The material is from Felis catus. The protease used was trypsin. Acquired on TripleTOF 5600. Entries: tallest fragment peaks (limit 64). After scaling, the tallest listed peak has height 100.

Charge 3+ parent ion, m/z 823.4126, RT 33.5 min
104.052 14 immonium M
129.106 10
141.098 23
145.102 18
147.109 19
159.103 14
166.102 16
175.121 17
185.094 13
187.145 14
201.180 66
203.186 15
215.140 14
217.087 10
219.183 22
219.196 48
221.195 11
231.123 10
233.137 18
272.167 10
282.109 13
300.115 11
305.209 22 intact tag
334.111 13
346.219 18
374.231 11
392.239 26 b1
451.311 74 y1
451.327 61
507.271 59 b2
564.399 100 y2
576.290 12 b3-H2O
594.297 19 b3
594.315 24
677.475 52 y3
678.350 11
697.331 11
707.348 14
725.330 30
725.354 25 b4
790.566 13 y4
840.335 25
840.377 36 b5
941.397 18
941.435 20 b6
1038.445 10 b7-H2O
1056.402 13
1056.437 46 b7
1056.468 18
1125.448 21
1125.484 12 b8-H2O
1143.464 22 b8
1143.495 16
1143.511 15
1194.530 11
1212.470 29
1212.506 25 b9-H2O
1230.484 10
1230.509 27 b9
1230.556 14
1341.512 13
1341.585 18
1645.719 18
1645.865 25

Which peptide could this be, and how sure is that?
1) [iTRAQ8plex]-SDSMDTDSSMDTTLILK[iTRAQ8plex] [very high]

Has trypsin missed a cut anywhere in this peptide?
It has none.